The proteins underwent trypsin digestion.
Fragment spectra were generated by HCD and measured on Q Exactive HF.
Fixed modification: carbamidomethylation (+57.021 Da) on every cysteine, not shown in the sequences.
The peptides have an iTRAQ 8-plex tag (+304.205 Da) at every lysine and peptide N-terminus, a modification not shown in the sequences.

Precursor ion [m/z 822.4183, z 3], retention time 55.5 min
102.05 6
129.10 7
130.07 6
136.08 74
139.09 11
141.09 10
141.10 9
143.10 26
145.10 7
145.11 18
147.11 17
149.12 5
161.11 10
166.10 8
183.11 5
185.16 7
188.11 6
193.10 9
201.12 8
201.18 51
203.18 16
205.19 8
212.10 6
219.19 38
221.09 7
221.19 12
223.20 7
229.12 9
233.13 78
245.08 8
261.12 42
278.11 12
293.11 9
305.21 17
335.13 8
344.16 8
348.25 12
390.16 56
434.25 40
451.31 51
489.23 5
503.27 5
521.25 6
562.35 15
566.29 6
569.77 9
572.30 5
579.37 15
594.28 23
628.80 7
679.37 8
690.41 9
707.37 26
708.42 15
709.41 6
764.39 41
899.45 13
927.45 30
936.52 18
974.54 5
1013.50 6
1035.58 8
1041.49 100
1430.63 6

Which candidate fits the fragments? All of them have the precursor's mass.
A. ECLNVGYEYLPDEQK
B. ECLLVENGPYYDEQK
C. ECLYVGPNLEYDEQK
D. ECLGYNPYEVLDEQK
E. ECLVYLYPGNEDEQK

D (ECLGYNPYEVLDEQK). Totals of matched b and y ions: 6 for A, 6 for B, 6 for C, 10 for D and 6 for E.

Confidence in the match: 0.99
Matched peaks: 102.05 = Imm-E; 136.08 = Imm-Y; 193.10 = internal GY-CO; 201.12 = internal EV-CO; 212.10 = internal NP; 221.09 = internal GY; 229.12 = internal EV; 233.13 = internal PY-CO; 245.08 = internal DE; 261.12 = internal PY; 278.11 = internal YN; 293.11 = internal YE; 305.21 = tag ion; 335.13 = internal GYN; 390.16 = internal PYE; 434.25 = b1; 451.31 = y1; 489.23 = internal PYEV; 562.35 = y2-NH3; 566.29 = a2; 579.37 = y2; 594.28 = b2; 679.37 = a3; 690.41 = y3-H2O; 707.37 = b3; 708.42 = y3; 764.39 = b4; 899.45 = a5; 927.45 = b5; 936.52 = y5; 1013.50 = a6; 1041.49 = b6